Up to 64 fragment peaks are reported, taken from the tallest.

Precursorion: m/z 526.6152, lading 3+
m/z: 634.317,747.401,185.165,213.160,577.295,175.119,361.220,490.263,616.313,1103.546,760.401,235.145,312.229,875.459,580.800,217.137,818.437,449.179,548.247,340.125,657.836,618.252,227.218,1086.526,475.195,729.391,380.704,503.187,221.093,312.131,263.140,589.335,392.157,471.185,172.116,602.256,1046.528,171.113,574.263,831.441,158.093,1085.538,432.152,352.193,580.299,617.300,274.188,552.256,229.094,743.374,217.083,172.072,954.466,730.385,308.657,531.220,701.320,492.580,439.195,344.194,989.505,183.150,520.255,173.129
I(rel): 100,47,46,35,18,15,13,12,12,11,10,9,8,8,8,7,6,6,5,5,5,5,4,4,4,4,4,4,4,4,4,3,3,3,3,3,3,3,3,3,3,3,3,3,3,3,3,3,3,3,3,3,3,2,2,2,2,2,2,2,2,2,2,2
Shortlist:
1. VIVYGGNGALGSESVR 99%
Chemical formula: C68H112N20O23; Precursor mass error: +1.8 ppm; Matched intensity: 79%; Bonds covered: 14 of 15; Species: Danio rerio; Precursor neutral mass: 1576.824 Da; Stretches of unproven order: V1-I2
Ion assignments: {"y6": 634.317, "y7": 747.401, "a2": 185.165, "b2": 213.160, "y5": 577.295, "y1": 175.119, "y3": 361.220, "y4": 490.263, "y6-H2O": 616.313, "y12": 1103.546, "b8": 760.401, "int. VY-CO": 235.145, "b3": 312.229, "y9": 875.459, "y8": 818.437, "y12-NH3": 1086.526, "y7-H2O": 729.391, "int. YG": 221.093, "int. VY": 263.140, "b6": 589.335, "int. YGGN": 392.157, "y11": 1046.528, "int. LG": 171.113, "b9": 831.441, "y1-NH3": 158.093, "y12-H2O": 1085.538, "y2": 274.188, "int. GGN": 229.094, "b8-NH3": 743.374, "int. SE": 217.083, "int. GN": 172.072, "y6-H2O(2+)": 308.657, "y3-NH3": 344.194, "y10": 989.505}

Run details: The biological source of the sample is Danio rerio. The protein sample was treated with trypsin for digestion. Fragmentation technique: HCD.